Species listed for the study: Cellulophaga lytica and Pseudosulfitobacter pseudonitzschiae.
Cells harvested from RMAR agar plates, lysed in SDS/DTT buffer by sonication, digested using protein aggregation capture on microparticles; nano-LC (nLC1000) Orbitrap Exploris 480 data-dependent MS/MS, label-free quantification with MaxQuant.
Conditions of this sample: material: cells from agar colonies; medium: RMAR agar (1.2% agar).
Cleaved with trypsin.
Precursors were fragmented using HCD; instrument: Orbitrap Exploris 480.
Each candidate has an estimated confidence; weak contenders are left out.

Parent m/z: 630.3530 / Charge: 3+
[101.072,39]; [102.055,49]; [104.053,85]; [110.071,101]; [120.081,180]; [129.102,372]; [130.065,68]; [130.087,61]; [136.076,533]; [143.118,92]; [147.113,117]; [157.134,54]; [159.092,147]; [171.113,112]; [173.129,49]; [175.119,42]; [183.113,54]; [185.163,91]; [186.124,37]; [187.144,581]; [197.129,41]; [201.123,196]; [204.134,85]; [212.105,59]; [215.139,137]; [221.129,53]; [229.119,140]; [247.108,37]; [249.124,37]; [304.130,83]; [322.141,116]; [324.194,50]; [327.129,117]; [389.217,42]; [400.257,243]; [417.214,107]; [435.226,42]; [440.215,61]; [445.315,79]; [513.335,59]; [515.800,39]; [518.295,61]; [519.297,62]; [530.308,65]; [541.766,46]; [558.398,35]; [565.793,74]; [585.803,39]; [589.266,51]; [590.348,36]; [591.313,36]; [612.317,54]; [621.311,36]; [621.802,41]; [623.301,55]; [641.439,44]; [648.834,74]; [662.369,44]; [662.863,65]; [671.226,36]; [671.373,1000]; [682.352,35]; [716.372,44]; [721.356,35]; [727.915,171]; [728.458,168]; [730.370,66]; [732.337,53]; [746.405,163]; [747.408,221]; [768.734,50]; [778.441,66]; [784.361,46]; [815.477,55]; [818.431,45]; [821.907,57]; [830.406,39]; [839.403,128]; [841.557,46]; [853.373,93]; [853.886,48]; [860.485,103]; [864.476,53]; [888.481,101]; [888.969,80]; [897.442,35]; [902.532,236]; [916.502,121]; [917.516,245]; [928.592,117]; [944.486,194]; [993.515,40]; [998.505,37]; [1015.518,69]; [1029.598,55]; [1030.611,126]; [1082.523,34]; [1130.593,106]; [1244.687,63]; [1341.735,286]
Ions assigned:
y1+ +K 147.113
y4+ +GLK 445.315
y5+ +I 558.398
y8+ +SEQ 902.532
y11+ +NDI 1244.687
y12+ +P 1341.735
y12++ 671.373
y13++ +L 727.915
y14++ +T 778.441
y14+++ 519.297
y16++ +GY 888.481
b2+ +LG 171.113
b4+ +YT 435.226
y1-H2O+ 129.102
y1-NH3+ 130.087
y12-H2O++ 662.369
y12-NH3++ 662.863
b4-H2O+ 417.214
a2+ 143.118
int(GYT-H2O) 304.130
int(GYT) 322.141
int(PND) 327.129
int(LPND) 440.215
immonium Q 101.072
immonium E 102.055
immonium Y 136.076
ID: LGYTLPNDISEQIGLKK
How sure: 99%
Other candidates: none close
Error: +3.5 ppm
Intensity explained: 40%
Bonds covered: 10 of 16
Protein's organism: Cellulophaga lytica
Neutral mass: 1888.037 Da
Residues whose order the peaks leave open: N7-I9, S10-Q12, G14-K16